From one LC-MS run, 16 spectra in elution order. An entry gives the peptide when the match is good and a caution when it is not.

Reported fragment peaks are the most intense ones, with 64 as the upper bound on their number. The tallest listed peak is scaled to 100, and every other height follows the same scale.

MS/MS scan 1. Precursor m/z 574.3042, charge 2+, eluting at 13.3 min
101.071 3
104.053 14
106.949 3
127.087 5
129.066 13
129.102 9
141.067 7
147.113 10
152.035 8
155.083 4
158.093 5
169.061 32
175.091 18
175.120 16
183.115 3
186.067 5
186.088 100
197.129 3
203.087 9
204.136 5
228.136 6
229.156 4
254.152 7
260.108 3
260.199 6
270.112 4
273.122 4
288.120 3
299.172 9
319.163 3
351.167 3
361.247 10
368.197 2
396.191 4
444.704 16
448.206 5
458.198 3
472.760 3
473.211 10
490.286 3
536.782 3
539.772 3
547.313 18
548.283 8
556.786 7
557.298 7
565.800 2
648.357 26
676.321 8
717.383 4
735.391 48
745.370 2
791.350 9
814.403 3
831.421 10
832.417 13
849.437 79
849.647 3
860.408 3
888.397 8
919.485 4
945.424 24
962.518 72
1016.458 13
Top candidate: GQLNSTGETLK (near certain, 99%)
Theoretical neutral mass: 1146.5881 Da
Explained intensity: 64%
Cleavages seen: 9 of 10
Peaks accounted for: 101.07 is immonium Q, 129.10 is y1-H2O, 147.11 is y1, 158.09 is a2, 169.06 is b2-NH3, 186.09 is b2, 228.14 is internal LN, 260.20 is y2, 270.11 is internal TGE-H2O, 288.12 is internal TGE, 299.17 is b3, 361.25 is y3, 368.20 is y7++, 396.19 is b4-NH3, 472.76 is y9-H2O++, 490.29 is y4, 536.78 is y10-H2O++, 547.31 is y5, 648.36 is y6, 717.38 is y7-H2O, 735.39 is y7, 831.42 is y8-H2O, 832.42 is y8-NH3, 849.44 is y8, 888.40 is b9, 962.52 is y9

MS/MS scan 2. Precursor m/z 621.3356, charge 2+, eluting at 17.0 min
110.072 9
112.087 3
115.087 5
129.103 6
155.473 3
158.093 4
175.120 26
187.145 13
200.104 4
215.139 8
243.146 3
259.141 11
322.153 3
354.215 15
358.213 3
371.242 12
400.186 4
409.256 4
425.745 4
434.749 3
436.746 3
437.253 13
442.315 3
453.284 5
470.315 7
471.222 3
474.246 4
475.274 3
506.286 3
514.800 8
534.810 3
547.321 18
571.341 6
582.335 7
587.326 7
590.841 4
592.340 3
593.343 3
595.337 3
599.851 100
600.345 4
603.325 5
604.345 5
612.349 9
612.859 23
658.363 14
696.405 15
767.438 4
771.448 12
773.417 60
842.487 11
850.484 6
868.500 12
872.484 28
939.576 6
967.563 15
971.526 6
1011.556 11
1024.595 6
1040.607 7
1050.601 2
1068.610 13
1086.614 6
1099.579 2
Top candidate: AAGAEAIAINGQR (near certain, 99%)
Theoretical neutral mass: 1240.6524 Da
Explained intensity: 17%
Cleavages seen: 9 of 12
Peaks accounted for: 112.09 is immonium R-NH3, 115.09 is a2, 158.09 is y1-NH3, 175.12 is y1, 200.10 is b3, 400.19 is b5, 471.22 is b6, 474.25 is y4, 587.33 is y5, 658.36 is y6, 771.45 is y7, 842.49 is y8, 971.53 is y9, 1099.58 is y11
Another precursor seems to contribute: TLRVPEATVTR (2+), giving 215.14 is b2, 371.24 is b3, 547.32 is y5, 696.41 is b6, 773.42 is y7, 872.48 is y8, 967.56 is b9, 1068.61 is b10

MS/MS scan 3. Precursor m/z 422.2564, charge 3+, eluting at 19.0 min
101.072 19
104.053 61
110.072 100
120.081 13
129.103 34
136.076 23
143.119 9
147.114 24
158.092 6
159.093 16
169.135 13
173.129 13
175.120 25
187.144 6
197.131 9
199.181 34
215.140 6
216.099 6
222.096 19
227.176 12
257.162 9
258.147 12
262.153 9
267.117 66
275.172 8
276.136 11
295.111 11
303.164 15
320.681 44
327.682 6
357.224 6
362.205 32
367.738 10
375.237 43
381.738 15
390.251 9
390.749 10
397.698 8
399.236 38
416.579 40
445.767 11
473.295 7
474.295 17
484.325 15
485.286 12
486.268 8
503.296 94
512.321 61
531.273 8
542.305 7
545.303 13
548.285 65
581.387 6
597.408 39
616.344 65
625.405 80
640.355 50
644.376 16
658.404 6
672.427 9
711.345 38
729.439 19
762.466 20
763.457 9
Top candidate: RLEIIHQLSR (near certain, 99%)
Theoretical neutral mass: 1263.7412 Da
Explained intensity: 51%
Cleavages seen: 7 of 9
Peaks accounted for: 101.07 is immonium Q, 110.07 is immonium H, 158.09 is y1-NH3, 175.12 is y1, 199.18 is internal II-CO, 227.18 is internal II, 262.15 is y2, 320.68 is y5++, 357.22 is y3-H2O, 375.24 is y3, 381.74 is b6++, 399.24 is b3, 416.58 is precursor-NH3+++, 445.77 is b7++, 484.33 is a4, 485.29 is y4-H2O, 486.27 is y4-NH3, 503.30 is y4, 512.32 is b4, 597.41 is a5, 625.41 is b5, 640.36 is y5, 762.47 is b6

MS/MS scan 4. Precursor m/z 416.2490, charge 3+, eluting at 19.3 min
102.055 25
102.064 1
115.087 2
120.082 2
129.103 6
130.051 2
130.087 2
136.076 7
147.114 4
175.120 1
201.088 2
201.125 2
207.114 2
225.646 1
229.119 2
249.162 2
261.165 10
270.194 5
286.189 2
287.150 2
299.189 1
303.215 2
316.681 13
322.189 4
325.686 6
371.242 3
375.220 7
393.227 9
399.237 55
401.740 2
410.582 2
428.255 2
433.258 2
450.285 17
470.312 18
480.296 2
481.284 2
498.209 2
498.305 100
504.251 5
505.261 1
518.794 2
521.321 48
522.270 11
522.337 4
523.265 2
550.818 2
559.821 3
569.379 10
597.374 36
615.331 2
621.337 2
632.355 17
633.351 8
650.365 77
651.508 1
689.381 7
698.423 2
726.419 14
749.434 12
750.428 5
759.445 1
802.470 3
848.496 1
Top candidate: RLEVVEAFRK (near certain, 99%)
Theoretical neutral mass: 1245.7194 Da
Explained intensity: 84%
Cleavages seen: 8 of 9
Peaks accounted for: 102.06 is immonium E, 120.08 is immonium F, 129.10 is y1-H2O, 130.09 is y1-NH3, 147.11 is y1, 201.09 is internal EA, 201.13 is internal EV-CO, 225.65 is y3++, 229.12 is internal EV, 261.17 is y4++, 270.19 is b2, 286.19 is y2-NH3, 299.19 is b5++, 303.22 is y2, 316.68 is y5-H2O++, 325.69 is y5++, 371.24 is a3, 375.22 is y6++, 399.24 is b3, 433.26 is y3-NH3, 450.29 is y3, 470.31 is a4, 480.30 is b4-H2O, 481.28 is b4-NH3, 498.31 is b4, 521.32 is y4, 550.82 is b9++, 569.38 is a5, 597.37 is b5, 632.36 is y5-H2O, 650.37 is y5, 698.42 is a6, 726.42 is b6, 749.43 is y6, 848.50 is y7

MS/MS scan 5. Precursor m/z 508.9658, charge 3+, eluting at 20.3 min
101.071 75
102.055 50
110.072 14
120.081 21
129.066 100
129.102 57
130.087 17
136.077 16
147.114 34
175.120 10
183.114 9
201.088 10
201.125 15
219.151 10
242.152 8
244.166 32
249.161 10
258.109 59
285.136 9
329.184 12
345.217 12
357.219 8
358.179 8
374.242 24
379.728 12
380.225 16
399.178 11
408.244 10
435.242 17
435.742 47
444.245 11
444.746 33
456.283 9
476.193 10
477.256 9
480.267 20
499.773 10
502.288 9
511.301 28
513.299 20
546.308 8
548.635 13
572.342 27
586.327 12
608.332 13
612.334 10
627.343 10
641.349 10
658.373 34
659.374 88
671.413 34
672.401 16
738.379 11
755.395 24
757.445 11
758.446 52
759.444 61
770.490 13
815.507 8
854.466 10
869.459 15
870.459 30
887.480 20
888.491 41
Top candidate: KVEVNGQVVNLTPK (near certain, 99%)
Theoretical neutral mass: 1523.8671 Da
Explained intensity: 29%
Cleavages seen: 9 of 13
Peaks accounted for: 101.07 is immonium Q, 102.06 is immonium E, 129.10 is y1-H2O, 130.09 is y1-NH3, 147.11 is y1, 244.17 is y2, 345.22 is y3, 357.22 is b3, 456.28 is b4, 572.34 is y5, 627.34 is b6, 671.41 is y6, 738.38 is b7-NH3, 755.40 is b7, 770.49 is y7, 854.47 is b8

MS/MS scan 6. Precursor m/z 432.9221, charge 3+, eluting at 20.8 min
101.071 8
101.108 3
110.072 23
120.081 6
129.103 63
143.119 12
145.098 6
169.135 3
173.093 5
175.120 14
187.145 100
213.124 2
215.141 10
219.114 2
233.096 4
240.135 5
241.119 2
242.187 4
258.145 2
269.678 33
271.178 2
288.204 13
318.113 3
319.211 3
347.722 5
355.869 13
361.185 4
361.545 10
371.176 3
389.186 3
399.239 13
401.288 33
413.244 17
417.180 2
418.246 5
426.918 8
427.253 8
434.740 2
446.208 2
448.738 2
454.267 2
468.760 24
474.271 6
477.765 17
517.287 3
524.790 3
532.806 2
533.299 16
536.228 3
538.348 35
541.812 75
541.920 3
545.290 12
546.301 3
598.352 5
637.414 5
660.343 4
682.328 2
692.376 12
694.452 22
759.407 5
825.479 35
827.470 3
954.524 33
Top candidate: TLKEMGVHILR (near certain, 99%)
Theoretical neutral mass: 1295.7384 Da
Explained intensity: 73%
Cleavages seen: 10 of 10
Peaks accounted for: 101.11 is immonium K, 110.07 is immonium H, 175.12 is y1, 187.15 is a2, 215.14 is b2, 240.14 is internal KE-H2O, 242.19 is internal LK, 258.15 is internal KE, 269.68 is y4++, 271.18 is y2-NH3, 288.20 is y2, 318.11 is internal EMG, 319.21 is y5++, 347.72 is y6++, 361.55 is y9+++, 371.18 is internal KEM-H2O, 389.19 is internal KEM, 399.24 is y10+++, 401.29 is y3, 413.24 is y7++, 417.18 is internal EMGV, 426.92 is precursor-H2O+++, 427.25 is precursor-H2O+++ iso1, 446.21 is internal KEMG, 448.74 is b8++, 454.27 is b4-H2O, 468.76 is y8-H2O++, 477.77 is y8++, 532.81 is y9-H2O++, 533.30 is y9-NH3++, 538.35 is y4, 541.81 is y9++, 598.35 is y10++, 637.41 is y5, 660.34 is b6, 759.41 is b7, 825.48 is y7, 954.52 is y8

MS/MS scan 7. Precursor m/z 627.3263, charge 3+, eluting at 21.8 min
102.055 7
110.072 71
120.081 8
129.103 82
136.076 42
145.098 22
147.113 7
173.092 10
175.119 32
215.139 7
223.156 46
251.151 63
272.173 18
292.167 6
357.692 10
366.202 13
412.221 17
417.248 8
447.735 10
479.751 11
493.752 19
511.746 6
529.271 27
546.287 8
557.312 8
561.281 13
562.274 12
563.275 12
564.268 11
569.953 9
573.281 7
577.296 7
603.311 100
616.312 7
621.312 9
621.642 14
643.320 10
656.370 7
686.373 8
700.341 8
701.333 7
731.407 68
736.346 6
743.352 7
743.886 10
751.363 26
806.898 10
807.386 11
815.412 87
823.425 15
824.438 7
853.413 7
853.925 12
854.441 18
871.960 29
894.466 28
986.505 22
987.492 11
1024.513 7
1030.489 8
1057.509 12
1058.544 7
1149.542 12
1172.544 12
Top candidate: HLKSELDYYKGELER (near certain, 99%)
Theoretical neutral mass: 1878.9476 Da
Explained intensity: 67%
Cleavages seen: 12 of 14
Peaks accounted for: 102.06 is immonium E, 110.07 is immonium H, 136.08 is immonium Y, 175.12 is y1, 223.16 is a2, 251.15 is b2, 292.17 is internal YK, 357.69 is y6-NH3++, 366.20 is y6++, 412.22 is b7++, 417.25 is y3, 447.74 is y7++, 493.75 is b8++, 529.27 is y8++, 546.29 is y4, 603.31 is y5, 621.31 is precursor-H2O+++, 621.64 is precursor-NH3+++, 643.32 is y10++, 731.41 is y6, 751.36 is y12++, 806.90 is y13-NH3++, 815.41 is y13++, 823.43 is b7, 853.41 is b14++, 871.96 is y14++, 894.47 is y7, 986.51 is b8, 1149.54 is b9, 1172.54 is y9

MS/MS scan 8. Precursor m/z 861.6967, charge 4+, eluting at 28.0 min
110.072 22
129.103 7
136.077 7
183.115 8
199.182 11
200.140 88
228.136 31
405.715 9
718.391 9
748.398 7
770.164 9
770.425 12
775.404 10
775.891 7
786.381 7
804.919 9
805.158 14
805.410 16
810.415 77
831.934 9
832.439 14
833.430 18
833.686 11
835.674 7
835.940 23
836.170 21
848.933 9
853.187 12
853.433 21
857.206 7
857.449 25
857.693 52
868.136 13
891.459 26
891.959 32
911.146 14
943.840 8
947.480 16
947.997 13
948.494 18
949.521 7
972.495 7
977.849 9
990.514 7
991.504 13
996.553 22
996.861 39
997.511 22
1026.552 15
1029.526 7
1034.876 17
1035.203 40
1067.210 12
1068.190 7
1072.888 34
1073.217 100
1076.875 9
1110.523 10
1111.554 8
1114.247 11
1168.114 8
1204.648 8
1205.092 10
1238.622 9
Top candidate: NLNDGTVEGIRHKDLPLFSVQYHPEASPGPR (very likely, 90%)
Theoretical neutral mass: 3442.7382 Da
Explained intensity: 61%
Cleavages seen: 12 of 30
Peaks accounted for: 110.07 is immonium H, 136.08 is immonium Y, 200.14 is a2, 228.14 is b2, 405.72 is y8++, 775.40 is b14++, 786.38 is y14++, 804.92 is y29++++, 810.42 is y8, 831.93 is b15++, 832.44 is b15++ iso1, 857.21 is precursor-H2O++++, 857.45 is precursor-NH3++++, 857.69 is precursor-NH3++++ iso1, 891.46 is y16++, 891.96 is y16++ iso1, 911.15 is b24+++, 943.84 is y25+++, 947.48 is y9, 948.00 is y17++, 948.49 is y17++ iso1, 977.85 is b26+++, 1034.88 is y28+++, 1035.20 is y28+++ iso1, 1072.89 is y29+++, 1073.22 is y29+++ iso1, 1110.52 is y10, 1238.62 is y11

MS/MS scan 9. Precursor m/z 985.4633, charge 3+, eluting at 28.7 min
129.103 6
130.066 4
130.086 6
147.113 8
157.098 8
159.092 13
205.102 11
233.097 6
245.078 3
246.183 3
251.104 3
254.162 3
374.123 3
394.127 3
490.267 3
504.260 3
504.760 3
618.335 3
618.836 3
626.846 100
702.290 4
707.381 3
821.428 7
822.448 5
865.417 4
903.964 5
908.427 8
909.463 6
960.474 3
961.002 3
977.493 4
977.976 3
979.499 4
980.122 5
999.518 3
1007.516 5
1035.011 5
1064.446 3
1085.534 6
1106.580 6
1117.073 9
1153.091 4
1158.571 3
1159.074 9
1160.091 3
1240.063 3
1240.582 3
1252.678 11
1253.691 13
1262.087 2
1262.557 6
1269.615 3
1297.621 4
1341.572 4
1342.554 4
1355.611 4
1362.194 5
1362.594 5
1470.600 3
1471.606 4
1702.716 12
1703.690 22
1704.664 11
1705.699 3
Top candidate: TMEGGYFTNHYSAQDPRPEVQNWVK (very likely, 90%)
Theoretical neutral mass: 2953.3453 Da
Explained intensity: 45%
Cleavages seen: 7 of 24
Peaks accounted for: 129.10 is y1-H2O, 130.09 is y1-NH3, 147.11 is y1, 159.09 is immonium W, 205.10 is a2, 233.10 is b2, 246.18 is y2, 618.34 is y10-NH3++, 618.84 is y10-NH3++ iso1, 626.85 is y10++, 977.49 is y16++, 999.52 is y8, 1158.57 is y19++, 1252.68 is y10, 1253.69 is y10 iso1

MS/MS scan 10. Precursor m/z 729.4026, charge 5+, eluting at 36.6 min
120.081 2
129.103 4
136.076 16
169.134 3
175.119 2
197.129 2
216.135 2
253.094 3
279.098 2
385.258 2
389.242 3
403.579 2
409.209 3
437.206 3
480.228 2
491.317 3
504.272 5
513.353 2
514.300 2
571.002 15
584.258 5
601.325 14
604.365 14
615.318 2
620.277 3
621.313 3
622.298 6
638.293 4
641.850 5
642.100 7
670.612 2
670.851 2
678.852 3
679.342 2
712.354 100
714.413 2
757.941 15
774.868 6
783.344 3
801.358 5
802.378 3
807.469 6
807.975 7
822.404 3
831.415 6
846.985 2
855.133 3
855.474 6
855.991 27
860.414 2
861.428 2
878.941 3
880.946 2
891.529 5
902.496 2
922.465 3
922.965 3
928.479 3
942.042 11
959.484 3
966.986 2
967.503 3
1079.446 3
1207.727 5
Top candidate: DFSKPVGEVMTKDNLVTAPVGTTLEQAKEILRR (very likely, 90%)
Theoretical neutral mass: 3641.9451 Da
Explained intensity: 32%
Cleavages seen: 10 of 32
Peaks accounted for: 120.08 is immonium F, 175.12 is y1, 571.00 is y15+++, 621.31 is b17+++, 757.94 is y13++, 774.87 is b14++, 807.47 is y14++, 807.98 is y14++ iso1, 822.40 is b15-H2O++, 831.42 is b15++, 846.99 is y15-H2O++, 855.99 is y15++, 860.41 is b8, 880.95 is b16++, 891.53 is y16++, 922.47 is b17-H2O++, 922.97 is b17-NH3++, 942.04 is y17++, 959.48 is b9, 966.99 is b18++

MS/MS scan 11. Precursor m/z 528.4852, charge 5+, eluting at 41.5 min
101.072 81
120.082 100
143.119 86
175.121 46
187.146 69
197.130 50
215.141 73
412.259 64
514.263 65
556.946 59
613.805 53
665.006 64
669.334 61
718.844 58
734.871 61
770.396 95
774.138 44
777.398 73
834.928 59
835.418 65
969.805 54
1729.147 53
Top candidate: AVQIAFQVLEALEHAHENNIVHR (very likely, 90%)
Theoretical neutral mass: 2637.3776 Da
Explained intensity: 53%
Cleavages seen: 6 of 22
Peaks accounted for: 101.07 is immonium Q, 120.08 is immonium F, 143.12 is a2, 175.12 is y1, 412.26 is b4, 556.95 is y14+++, 613.81 is y10++, 669.33 is y11-H2O++, 734.87 is y12++, 770.40 is y13++, 834.93 is y14++

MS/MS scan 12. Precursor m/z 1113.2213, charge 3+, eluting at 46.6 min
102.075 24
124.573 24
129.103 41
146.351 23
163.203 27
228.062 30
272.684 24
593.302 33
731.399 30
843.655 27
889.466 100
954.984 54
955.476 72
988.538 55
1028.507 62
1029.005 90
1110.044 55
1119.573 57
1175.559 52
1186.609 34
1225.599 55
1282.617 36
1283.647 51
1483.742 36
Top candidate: GFKEILEGKHDDLPEEAFYMVGTIDDAVAK (toss-up, 60%)
Peaks accounted for: 129.10 is y1-H2O, 731.40 is y7, 889.47 is y9, 954.98 is b17++, 988.54 is y10, 1028.51 is b18++, 1029.01 is b18++ iso1, 1110.04 is b19++, 1119.57 is y11, 1175.56 is b20++, 1282.62 is y12, 1483.74 is y14-NH3

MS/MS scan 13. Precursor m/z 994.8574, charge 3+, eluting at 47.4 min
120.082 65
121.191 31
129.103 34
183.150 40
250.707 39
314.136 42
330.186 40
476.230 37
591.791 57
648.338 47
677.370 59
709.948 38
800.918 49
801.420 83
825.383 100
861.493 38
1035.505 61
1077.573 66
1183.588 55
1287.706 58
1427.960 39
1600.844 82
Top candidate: SEHGVISDPIFLSPESPISEALLLM(ox)ER (very likely, 90%)
Theoretical neutral mass: 2981.5056 Da
Explained intensity: 73%
Cleavages seen: 9 of 26
Peaks accounted for: 120.08 is immonium F, 314.14 is internal SPE, 330.19 is y5-H2O++, 591.79 is b11++, 648.34 is b12++, 677.37 is y5, 800.92 is y14++, 801.42 is y14++ iso1, 825.38 is b8, 861.49 is y7, 1035.51 is b10, 1077.57 is y9, 1287.71 is y11, 1600.84 is y14

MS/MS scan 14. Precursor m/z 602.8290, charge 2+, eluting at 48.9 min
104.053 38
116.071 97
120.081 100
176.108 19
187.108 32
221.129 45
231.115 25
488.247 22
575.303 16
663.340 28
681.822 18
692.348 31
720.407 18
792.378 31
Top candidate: TDVYALELLAP (very likely, 90%)
Theoretical neutral mass: 1203.6387 Da
Explained intensity: 36%
Cleavages seen: 4 of 10
Peaks accounted for: 116.07 is y1, 187.11 is y2, 663.34 is b6, 792.38 is b7

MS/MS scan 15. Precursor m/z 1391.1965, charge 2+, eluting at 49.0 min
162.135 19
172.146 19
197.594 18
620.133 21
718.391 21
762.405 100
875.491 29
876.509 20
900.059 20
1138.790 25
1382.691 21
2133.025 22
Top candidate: DFVDKIADETVGTSGEEILPFLEEK (toss-up, 60%)
Peaks accounted for: 718.39 is b6, 762.41 is y6, 875.49 is y7, 1382.69 is precursor-NH3++

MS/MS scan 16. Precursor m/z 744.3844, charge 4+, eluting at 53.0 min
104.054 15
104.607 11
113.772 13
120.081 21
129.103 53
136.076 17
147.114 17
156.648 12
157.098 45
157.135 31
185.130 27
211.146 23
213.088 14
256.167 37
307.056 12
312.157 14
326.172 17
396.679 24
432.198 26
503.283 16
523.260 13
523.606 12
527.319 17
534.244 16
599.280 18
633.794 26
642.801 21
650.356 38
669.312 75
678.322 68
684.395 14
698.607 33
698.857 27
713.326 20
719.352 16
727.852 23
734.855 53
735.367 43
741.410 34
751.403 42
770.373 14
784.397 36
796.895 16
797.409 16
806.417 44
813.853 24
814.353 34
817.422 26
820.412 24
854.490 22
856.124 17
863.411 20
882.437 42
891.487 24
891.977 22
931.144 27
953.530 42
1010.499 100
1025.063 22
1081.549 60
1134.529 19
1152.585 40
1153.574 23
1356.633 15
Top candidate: GVVPDVAAGHSLGEYSALVAAGAMTFADAVK (very likely, 90%)
Theoretical neutral mass: 2973.4906 Da
Explained intensity: 33%
Cleavages seen: 11 of 30
Peaks accounted for: 104.05 is immonium M, 120.08 is immonium F, 129.10 is a2, 136.08 is immonium Y, 147.11 is y1, 157.10 is b2, 256.17 is b3, 312.16 is internal VPD, 503.28 is y5, 650.36 is y6, 751.40 is y7, 770.37 is b16++, 796.90 is b17-H2O++, 882.44 is y8, 1010.50 is y10, 1081.55 is y11, 1152.59 is y12

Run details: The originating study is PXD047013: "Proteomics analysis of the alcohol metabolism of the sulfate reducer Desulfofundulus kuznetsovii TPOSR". Derived from Desulfofundulus sp. TPOSR. Sample conditions: strain: TPOSR (DSM 110707); genome: GCF_011393055.1; material: cells; treatment: lactate (20 mM) as electron donor; time: mid-exponential phase. Digestion protease: trypsin. Instrument: Orbitrap Exploris 480 (fragmentation by HCD).